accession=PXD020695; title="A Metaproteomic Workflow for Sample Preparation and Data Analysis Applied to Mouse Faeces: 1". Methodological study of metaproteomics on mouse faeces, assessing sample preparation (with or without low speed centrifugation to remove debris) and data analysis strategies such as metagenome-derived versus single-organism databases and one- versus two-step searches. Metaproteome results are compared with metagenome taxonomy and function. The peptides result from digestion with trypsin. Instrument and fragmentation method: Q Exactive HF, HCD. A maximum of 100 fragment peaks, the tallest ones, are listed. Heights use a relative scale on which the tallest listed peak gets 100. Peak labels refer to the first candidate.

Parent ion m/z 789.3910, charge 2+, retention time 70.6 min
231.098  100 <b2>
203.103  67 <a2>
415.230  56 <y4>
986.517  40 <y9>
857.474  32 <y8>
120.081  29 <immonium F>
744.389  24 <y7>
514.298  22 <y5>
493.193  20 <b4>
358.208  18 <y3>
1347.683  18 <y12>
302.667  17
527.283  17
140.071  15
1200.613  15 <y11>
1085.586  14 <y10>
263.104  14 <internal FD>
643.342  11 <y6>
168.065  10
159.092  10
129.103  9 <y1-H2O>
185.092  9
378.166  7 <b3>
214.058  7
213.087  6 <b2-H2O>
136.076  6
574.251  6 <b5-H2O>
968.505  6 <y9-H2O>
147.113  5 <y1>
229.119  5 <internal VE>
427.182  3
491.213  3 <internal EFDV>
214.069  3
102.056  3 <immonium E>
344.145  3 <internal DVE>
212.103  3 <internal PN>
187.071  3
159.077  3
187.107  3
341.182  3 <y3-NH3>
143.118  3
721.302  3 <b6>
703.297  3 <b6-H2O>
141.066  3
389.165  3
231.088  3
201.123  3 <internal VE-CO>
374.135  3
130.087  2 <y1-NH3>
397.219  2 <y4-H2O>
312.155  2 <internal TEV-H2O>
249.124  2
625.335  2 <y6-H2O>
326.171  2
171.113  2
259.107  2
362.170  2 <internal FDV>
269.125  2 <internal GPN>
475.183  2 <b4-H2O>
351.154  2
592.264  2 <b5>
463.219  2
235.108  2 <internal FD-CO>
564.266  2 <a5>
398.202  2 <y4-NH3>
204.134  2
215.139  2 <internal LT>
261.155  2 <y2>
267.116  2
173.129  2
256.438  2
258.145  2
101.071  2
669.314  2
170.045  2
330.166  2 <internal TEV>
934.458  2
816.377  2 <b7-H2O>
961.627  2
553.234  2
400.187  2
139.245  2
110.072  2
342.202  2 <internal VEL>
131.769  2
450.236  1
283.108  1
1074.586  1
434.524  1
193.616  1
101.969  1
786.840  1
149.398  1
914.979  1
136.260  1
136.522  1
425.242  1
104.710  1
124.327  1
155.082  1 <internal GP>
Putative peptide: TEFDVELTEVGPNK (confidence 0.99)
Modifications: none
Molecular formula: C69H108N16O26
Calculated monoisotopic mass: 1576.7621 Da
Share of listed intensity explained: 77%
Bonds covered: 12 of 13
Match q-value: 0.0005
Neutral mass: 1576.767 Da
Order not fixed by the main ion series: T1-E2